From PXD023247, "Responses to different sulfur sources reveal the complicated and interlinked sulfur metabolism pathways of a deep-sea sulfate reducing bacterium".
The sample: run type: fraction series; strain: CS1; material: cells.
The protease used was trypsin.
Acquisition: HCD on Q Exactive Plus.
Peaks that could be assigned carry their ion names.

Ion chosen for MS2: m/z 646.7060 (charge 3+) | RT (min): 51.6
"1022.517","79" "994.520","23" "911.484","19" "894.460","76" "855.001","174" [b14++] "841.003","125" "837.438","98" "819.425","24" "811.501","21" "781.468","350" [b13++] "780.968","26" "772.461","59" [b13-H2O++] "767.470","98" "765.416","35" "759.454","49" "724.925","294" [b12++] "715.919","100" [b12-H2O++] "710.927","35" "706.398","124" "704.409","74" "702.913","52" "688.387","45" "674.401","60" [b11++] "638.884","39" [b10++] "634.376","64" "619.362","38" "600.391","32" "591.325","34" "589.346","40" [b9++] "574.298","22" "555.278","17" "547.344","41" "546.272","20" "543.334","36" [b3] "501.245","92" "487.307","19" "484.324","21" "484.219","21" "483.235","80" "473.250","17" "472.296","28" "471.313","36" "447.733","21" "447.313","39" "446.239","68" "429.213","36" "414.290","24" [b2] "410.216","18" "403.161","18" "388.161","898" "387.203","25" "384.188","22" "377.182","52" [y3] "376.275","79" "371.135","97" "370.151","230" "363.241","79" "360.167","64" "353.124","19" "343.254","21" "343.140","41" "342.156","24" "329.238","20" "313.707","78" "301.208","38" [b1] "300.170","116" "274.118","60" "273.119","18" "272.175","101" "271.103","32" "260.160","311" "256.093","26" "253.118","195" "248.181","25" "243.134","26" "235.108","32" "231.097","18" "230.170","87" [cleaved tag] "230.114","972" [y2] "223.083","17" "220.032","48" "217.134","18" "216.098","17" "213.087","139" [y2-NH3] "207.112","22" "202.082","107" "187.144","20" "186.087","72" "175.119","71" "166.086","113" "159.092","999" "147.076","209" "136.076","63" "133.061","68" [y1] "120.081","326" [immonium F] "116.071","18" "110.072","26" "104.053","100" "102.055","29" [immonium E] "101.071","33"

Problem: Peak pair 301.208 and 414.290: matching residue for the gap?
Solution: Here the gap is 113.082, a match for leucine or isoleucine (L/I) with its residue mass of 113.084.

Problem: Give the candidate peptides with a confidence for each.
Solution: {"(+229.16)-ALEIGRPPNVATLFPN": "high, 99%"}

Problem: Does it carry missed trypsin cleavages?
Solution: The peptide contains none.

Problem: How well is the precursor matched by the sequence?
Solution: Since the calculated m/z is 646.7052, the error works out to +1.3 ppm.

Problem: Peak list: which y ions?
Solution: y1, y2 and y3.

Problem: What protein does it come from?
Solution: Class II fructose-bisphosphate aldolase (E8L03_19360, A0ABX6NJV8), residues 15 to 30; the same sequence is also encoded elsewhere (other genes: 1).